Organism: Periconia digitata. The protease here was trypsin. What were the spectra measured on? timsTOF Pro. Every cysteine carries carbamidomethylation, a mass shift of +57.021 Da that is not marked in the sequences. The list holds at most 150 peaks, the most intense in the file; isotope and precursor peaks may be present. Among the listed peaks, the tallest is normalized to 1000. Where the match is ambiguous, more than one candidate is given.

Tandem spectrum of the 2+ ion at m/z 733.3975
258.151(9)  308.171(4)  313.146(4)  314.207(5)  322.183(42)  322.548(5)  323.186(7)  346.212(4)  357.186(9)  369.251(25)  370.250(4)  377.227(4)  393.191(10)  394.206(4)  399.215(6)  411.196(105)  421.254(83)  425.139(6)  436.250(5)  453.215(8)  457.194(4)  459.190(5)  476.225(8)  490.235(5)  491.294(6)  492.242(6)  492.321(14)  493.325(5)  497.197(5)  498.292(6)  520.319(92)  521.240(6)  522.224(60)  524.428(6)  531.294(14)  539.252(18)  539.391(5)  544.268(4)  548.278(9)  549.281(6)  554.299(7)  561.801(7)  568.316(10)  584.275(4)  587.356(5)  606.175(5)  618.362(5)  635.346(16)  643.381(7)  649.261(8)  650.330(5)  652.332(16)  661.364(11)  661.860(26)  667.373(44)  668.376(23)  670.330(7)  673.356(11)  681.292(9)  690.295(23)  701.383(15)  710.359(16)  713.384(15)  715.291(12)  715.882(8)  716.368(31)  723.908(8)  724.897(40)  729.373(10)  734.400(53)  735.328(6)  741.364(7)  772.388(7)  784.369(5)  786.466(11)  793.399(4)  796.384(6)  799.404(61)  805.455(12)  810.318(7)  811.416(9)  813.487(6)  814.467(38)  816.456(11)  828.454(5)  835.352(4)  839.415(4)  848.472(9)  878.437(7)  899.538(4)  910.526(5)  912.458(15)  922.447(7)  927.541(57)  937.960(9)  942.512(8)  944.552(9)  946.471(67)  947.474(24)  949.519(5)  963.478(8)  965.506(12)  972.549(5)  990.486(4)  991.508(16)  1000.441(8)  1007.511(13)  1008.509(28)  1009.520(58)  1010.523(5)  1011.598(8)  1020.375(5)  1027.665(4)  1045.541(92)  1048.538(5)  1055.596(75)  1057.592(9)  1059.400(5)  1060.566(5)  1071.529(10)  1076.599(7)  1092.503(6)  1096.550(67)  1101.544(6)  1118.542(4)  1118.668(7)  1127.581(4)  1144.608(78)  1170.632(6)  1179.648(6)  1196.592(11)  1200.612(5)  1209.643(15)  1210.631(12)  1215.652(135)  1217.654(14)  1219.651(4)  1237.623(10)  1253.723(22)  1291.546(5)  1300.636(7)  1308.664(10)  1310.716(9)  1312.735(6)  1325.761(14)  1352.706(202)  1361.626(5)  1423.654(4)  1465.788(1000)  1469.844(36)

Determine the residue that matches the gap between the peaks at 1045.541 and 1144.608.
The match is valine (V): gap 99.067, residue mass 99.068.

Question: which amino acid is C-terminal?
Residue: histidine (H).

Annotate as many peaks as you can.
411.20 -> y4; 539.25 -> y5; 652.33 -> y6; 799.40 -> y7; 946.47 -> y8; 1045.54 -> y9; 1144.61 -> y10; 1215.65 -> y11; 1352.71 -> y12; 322.18 -> b3; 421.25 -> b4; 520.32 -> b5; 814.47 -> b7; 927.54 -> b8; 1055.60 -> b9; 1310.72 -> b12; 393.19 -> y4-H2O; 521.24 -> y5-H2O; 522.22 -> y5-NH3; 1127.58 -> y10-NH3; 568.32 -> b10-NH3^2+; 786.47 -> a7; 1465.79 -> p; 308.17 -> int. HAV; 346.21 -> int. VVF; 323.19 -> b3 iso1; 947.47 -> y8 iso1

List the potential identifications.
IHAVVFFIQPTGH
Confidence in the match: 99%

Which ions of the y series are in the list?
y4, y5, y6, y7, y8, y9, y10, y11 and y12.

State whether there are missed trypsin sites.
None present.